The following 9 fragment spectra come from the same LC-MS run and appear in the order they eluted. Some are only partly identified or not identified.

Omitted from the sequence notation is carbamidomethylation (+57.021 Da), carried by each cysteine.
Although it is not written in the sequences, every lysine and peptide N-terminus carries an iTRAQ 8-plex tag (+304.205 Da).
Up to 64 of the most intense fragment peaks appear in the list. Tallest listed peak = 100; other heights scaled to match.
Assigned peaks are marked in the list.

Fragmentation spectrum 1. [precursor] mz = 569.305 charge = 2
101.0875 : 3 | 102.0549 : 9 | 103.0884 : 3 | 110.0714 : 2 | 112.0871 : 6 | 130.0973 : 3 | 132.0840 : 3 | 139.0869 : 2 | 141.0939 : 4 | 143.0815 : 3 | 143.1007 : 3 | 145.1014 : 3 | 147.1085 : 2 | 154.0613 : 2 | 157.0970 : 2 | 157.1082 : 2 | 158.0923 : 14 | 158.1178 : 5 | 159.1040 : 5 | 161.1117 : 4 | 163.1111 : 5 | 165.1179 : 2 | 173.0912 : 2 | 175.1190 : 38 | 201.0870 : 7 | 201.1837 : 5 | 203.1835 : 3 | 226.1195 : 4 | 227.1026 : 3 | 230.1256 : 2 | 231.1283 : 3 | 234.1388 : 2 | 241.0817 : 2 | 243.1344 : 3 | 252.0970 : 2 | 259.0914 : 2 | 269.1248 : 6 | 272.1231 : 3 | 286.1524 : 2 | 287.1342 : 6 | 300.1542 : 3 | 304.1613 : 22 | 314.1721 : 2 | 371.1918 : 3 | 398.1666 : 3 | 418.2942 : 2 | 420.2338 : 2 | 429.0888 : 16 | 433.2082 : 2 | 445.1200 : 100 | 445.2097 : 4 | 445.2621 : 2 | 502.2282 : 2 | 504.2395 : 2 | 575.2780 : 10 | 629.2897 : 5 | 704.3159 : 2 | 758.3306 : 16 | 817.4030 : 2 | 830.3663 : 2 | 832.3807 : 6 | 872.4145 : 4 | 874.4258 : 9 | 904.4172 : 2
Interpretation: no confident match

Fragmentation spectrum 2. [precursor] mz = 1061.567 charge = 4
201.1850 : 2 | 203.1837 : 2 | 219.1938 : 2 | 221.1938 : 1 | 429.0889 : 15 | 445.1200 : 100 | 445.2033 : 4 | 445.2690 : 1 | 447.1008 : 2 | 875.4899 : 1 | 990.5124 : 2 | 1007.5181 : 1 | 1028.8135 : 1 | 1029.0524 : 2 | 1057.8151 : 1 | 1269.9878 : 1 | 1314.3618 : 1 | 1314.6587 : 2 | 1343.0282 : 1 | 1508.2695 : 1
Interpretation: unknown

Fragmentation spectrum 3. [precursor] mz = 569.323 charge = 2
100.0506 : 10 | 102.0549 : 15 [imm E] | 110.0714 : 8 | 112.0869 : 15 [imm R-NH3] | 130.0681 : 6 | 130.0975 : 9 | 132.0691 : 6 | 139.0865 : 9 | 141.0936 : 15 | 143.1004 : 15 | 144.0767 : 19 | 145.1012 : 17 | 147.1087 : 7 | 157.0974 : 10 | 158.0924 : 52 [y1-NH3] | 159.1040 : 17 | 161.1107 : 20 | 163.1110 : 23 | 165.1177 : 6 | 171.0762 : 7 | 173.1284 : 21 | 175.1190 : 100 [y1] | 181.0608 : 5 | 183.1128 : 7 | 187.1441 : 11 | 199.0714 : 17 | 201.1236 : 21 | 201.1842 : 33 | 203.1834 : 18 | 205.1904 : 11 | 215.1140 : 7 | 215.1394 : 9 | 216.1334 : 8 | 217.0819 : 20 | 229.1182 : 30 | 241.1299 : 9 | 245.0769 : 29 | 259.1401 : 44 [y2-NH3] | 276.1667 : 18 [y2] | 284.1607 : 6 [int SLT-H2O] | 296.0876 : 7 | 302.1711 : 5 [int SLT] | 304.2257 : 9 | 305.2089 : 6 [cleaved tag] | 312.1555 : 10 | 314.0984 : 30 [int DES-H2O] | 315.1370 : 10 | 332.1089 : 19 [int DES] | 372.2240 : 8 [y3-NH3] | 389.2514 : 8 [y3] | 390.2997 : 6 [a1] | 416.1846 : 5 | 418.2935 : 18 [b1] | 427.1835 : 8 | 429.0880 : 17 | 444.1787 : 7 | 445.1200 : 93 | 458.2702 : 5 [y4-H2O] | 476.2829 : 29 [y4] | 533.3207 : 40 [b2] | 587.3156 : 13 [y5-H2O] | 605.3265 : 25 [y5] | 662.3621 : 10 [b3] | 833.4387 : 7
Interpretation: LDESLTR [high, 95%]
Explained intensity: 43%

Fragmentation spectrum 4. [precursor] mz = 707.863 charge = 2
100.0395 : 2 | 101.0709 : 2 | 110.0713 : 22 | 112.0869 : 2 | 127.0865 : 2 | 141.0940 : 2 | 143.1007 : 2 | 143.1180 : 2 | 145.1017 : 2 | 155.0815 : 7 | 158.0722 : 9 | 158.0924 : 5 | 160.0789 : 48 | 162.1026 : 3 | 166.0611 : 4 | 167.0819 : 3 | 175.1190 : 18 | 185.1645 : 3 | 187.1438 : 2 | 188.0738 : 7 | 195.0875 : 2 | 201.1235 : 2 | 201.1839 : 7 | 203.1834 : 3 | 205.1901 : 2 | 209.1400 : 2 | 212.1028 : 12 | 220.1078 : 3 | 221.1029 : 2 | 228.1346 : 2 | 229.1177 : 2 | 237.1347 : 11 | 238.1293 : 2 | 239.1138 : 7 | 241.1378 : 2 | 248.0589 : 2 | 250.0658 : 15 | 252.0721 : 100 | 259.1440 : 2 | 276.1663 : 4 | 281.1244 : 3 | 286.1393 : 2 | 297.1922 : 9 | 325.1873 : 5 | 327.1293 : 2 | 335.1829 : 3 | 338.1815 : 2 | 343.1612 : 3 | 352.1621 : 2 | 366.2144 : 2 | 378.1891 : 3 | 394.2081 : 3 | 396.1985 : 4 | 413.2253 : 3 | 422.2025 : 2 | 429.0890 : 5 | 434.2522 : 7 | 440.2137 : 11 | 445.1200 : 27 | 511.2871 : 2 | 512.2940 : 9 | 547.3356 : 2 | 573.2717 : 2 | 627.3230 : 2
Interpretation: unidentified

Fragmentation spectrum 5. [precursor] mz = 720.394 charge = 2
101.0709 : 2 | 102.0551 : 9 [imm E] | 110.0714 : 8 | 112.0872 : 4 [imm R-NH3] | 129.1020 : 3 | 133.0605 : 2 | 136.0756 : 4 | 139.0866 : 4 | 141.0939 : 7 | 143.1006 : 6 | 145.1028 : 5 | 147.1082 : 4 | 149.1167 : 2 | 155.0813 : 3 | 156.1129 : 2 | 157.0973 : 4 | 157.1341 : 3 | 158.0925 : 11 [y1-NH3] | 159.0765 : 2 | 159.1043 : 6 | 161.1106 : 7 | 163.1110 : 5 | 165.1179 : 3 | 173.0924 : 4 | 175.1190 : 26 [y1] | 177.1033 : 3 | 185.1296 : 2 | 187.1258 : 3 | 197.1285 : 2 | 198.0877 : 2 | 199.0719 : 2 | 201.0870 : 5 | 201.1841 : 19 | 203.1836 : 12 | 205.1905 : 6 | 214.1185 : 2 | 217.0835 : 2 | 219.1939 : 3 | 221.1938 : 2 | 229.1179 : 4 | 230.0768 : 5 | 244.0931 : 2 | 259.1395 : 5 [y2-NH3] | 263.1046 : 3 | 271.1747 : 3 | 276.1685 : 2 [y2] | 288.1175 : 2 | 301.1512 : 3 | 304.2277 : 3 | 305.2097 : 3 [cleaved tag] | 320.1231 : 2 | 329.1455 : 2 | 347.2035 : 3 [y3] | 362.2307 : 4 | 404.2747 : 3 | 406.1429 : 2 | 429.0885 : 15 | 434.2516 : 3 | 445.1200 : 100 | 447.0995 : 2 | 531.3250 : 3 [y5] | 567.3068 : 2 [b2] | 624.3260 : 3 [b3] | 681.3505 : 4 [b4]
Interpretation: FDGGVEAIATR [high, 95%]
Explained intensity: 19% | Protein: alpha-1,2-Mannosidase (Man1a1, A0A0G2JW29)

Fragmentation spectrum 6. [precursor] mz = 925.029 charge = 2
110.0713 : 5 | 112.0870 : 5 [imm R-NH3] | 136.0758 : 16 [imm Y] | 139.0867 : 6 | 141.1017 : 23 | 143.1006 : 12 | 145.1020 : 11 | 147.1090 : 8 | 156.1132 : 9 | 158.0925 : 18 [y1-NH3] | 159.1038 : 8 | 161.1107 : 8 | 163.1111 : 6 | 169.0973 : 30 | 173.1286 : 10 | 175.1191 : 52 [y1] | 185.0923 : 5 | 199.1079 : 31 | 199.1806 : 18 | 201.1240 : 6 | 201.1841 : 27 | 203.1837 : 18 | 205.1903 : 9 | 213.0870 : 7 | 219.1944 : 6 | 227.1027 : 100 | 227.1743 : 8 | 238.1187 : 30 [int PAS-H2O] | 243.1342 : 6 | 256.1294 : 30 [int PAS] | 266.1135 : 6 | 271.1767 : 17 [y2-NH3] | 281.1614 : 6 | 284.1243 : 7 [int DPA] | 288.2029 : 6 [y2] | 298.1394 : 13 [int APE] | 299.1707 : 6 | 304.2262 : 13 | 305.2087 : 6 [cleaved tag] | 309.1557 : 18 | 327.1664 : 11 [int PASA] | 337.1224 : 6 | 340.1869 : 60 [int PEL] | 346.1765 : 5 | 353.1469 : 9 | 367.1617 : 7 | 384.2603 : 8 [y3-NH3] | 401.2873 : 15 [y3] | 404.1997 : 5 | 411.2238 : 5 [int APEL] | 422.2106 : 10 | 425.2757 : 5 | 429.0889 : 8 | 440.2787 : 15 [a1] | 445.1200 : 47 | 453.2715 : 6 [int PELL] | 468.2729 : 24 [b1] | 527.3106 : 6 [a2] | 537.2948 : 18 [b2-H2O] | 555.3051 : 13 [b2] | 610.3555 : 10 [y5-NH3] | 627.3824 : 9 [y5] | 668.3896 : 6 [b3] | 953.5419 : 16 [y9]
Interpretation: YSLIDPASAPELLR [high, 90%]
Explained intensity: 44% | Protein: CAP-Gly domain-containing linker protein 2 (Clip2, O55156)

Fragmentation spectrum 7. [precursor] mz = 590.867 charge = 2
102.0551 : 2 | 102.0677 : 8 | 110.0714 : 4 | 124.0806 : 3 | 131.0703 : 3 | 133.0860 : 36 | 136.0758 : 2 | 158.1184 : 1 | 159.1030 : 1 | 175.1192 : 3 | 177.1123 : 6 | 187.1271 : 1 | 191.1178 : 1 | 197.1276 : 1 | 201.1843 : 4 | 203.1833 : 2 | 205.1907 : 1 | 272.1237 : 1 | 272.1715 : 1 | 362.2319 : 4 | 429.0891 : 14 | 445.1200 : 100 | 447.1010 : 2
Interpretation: no confident match

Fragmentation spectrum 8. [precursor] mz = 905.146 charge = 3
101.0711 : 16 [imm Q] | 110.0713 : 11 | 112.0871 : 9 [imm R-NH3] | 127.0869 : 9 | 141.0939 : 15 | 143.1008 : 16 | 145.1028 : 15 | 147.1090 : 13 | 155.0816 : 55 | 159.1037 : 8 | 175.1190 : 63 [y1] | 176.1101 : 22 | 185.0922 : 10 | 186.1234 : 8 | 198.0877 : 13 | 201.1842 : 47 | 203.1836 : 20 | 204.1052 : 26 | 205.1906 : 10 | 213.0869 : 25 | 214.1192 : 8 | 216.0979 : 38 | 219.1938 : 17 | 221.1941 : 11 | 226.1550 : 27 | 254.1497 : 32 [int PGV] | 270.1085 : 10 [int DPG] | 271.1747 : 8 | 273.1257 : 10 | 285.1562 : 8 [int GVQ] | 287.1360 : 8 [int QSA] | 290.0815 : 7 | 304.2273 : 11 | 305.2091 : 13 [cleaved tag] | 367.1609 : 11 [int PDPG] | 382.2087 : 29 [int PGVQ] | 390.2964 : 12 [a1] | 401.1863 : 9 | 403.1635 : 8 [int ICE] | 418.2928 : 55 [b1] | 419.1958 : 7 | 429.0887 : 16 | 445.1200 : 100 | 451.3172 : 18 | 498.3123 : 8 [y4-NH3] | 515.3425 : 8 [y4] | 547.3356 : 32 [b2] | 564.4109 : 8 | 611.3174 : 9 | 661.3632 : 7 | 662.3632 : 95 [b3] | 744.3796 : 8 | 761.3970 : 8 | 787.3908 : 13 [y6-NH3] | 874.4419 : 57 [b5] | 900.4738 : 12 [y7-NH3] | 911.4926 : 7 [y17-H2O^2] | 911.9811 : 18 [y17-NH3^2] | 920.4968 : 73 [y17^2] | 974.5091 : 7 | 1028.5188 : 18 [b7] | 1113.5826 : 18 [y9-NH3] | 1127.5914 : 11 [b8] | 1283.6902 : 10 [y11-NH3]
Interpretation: LEDPDPGVQSAAVNVICELARR [high, 90%]
Explained intensity: 50% | Protein: AP-3 complex subunit delta-1 (Ap3d1, F7F0K5)

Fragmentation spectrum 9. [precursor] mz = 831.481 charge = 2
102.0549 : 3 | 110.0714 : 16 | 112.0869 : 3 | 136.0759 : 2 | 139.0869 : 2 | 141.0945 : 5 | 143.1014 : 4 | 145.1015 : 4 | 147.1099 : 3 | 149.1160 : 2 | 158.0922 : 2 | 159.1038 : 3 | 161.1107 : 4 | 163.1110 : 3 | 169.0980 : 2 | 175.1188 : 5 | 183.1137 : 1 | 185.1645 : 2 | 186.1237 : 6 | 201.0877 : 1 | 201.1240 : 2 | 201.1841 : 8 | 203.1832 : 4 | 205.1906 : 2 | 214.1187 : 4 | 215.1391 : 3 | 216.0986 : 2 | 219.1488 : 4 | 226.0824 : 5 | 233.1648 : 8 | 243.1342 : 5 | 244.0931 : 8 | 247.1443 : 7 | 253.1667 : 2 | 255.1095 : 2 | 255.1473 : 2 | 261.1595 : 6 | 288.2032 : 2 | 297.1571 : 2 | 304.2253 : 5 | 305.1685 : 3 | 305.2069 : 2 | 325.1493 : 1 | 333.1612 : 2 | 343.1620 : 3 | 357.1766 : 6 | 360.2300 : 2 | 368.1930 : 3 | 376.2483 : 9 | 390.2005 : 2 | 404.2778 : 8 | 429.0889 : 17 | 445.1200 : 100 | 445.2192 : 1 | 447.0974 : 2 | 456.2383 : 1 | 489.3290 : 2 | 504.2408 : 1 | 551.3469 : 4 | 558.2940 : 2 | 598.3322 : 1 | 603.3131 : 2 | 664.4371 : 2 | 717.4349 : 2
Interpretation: unidentified

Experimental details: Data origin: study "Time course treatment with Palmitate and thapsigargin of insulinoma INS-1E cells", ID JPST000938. The sample under study is from Rattus rattus. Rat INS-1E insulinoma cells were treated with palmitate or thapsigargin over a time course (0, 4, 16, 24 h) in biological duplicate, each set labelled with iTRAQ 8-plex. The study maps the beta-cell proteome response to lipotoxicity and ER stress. Digest: trypsin. These are HCD spectra acquired on LTQ Orbitrap Velos.